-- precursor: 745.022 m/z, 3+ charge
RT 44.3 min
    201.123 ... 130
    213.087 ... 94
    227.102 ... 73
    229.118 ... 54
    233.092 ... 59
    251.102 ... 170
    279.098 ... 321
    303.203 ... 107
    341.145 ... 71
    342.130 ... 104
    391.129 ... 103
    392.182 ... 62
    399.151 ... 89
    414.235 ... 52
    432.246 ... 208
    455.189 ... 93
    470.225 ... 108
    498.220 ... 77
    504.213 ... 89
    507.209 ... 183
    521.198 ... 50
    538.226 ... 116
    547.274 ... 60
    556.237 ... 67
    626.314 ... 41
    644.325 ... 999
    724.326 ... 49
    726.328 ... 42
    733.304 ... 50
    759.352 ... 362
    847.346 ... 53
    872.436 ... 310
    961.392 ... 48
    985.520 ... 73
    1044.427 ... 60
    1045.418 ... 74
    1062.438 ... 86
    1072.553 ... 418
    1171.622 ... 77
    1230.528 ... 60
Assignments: 201.123 (TV internal), 213.087 (DP internal), 227.102 (PE internal), 229.118 (DL internal), 251.102 (a2), 279.098 (b2), 303.203 (y3), 341.145 (PEN internal), 342.130 (DPE internal), 392.182 (b3), 399.151 (PDEG internal), 414.235 (y4-18), 432.246 (y4), 455.189 (PENN internal), 498.220 (PDEGV internal), 507.209 (b4), 547.274 (y5), 556.237 (PENNT internal), 626.314 (y6-18), 644.325 (y6), 733.304 (b6), 759.352 (y7), 847.346 (b7), 872.436 (y8), 961.392 (b8), 985.520 (y9), 1044.427 (b9-18), 1045.418 (b9-17), 1062.438 (b9), 1072.553 (y10), 1171.622 (y11), 1230.528 (b11-18)
ID: YDLDPENNTVSLLDPDEGVK
Estimated probability: 99%
Calculated mass: 2232.0434 Da
Backbone bonds with an ion: 15 of 19
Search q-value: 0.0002
Neutral mass: 2232.044 Da
Order taken from the database: Y1-D2, P5-E6, G18-K20

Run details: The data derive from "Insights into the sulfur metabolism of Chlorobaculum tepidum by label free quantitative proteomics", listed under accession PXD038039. Material from Chlorobaculum tepidum TLS was analysed. Sample details: material: extracellular sulfur globules; time: 40 hours post incubation. Peptides were generated by digestion with trypsin. The peptide ions were fragmented by HCD.